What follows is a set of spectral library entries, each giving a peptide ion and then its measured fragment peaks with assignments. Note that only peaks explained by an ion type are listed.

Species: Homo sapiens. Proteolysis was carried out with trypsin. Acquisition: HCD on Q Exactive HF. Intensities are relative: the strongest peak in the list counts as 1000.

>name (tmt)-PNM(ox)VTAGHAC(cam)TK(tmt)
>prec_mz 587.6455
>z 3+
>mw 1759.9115
* Mz 110.0717 Int 1000 <immonium H>
* Mz 167.0927 Int 110 <internal-GH-CO>
* Mz 195.0878 Int 75 <internal-GH>
* Mz 209.1033 Int 88 <internal-HA>
* Mz 230.1704 Int 720 <intact tag>
* Mz 266.1250 Int 46 <internal-AGH>
* Mz 376.2757 Int 245 <y1>
* Mz 413.2708 Int 48 <a2>
* Mz 423.2297 Int 36 <y5++>
* Mz 441.2657 Int 144 <b2>
* Mz 477.3235 Int 158 <y2>
* Mz 524.3037 Int 126 <b3-CH4SO>
* Mz 623.3715 Int 103 <b4-CH4SO>
* Mz 637.3543 Int 382 <y3>
* Mz 659.3746 Int 32 <a4>
* Mz 687.3688 Int 37 <b4>
* Mz 708.3909 Int 419 <y4>
* Mz 724.4193 Int 110 <b5-CH4SO>
* Mz 770.4050 Int 36 <b5-H2O>
* Mz 788.4175 Int 37 <b5>
* Mz 795.4569 Int 103 <b6-CH4SO>
* Mz 852.4777 Int 413 <b7-CH4SO>
* Mz 859.4529 Int 59 <b6>
* Mz 902.4705 Int 37 <y6>
* Mz 916.4763 Int 124 <b7>
* Mz 973.5110 Int 33 <y7>
* Mz 1074.5574 Int 43 <y8>
Match confidence: 0.99